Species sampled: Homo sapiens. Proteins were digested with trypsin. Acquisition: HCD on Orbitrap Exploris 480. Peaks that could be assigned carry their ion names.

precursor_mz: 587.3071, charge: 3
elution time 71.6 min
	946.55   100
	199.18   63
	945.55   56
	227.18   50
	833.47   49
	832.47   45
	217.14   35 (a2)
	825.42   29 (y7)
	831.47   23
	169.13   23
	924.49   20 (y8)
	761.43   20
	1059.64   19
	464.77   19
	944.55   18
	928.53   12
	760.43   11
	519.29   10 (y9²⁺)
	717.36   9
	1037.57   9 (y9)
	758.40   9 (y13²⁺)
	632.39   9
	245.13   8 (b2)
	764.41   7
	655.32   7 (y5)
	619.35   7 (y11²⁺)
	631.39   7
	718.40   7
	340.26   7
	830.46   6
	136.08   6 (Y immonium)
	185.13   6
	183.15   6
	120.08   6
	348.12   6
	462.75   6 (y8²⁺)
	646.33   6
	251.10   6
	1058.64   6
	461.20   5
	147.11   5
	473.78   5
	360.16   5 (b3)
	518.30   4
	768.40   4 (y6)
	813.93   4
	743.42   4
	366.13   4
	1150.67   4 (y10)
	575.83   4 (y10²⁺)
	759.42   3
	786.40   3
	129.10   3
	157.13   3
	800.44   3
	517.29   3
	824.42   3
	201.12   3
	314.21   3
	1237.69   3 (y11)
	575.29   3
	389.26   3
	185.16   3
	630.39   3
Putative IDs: {"LMDYSLLVGIHDVER": "99%"}
Formula: C78H126N20O24S
Bonds covered: 9 of 14
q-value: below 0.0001
Protein: Phosphatidylinositol 5-phosphate 4-kinase type-2 alpha (PIP4K2A, P48426)
Residues: 271-285
Species: Homo sapiens
Order taken from the database: L1-M2, H11-R15